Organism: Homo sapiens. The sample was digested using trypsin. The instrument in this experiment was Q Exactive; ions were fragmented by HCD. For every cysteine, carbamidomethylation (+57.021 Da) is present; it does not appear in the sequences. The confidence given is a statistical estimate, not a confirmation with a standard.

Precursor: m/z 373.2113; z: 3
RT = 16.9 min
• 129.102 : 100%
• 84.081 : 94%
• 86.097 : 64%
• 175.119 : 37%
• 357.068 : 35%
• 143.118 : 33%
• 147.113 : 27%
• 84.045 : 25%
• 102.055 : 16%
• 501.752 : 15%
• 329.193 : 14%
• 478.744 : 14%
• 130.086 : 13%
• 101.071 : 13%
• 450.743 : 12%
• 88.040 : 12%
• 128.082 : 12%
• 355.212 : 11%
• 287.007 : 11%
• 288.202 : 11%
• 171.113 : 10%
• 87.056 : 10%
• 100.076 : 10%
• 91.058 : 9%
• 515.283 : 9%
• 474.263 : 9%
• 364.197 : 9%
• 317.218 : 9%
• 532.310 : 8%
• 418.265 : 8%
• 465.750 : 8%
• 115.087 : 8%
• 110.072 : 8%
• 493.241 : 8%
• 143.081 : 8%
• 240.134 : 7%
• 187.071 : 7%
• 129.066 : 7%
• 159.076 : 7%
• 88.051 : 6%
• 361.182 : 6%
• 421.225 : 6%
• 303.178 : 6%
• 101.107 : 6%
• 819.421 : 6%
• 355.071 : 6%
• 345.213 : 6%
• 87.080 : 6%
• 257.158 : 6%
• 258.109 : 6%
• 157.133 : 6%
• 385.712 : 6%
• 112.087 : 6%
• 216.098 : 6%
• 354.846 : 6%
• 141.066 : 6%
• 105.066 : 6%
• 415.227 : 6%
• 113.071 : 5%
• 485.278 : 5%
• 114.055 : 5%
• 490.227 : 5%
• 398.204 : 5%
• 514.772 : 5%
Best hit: AVKDATNTGIK
How sure: very high
Modifications: none | Elemental formula: C47H84N14O17 | Theoretical neutral mass: 1116.6139 Da | Intensity explained: 50% | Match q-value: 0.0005 | Taxon: Homo sapiens | Observed mass: 1116.612 Da
Marked peaks:
y(1) 147.113
y(3) 317.218
y(4) 418.265
y(5) 532.310
y(8) 819.421
y(9) 2+ 474.263
b(2) 171.113
b(5) 485.278
y(1)-H2O 129.102
y(1)-NH3 130.086
y(5)-NH3 515.283
y(9)-NH3 2+ 465.750
a(2) 143.118
immonium K-NH3 84.081
immonium L/I 86.097
immonium N 87.056
immonium D 88.040
immonium K 101.107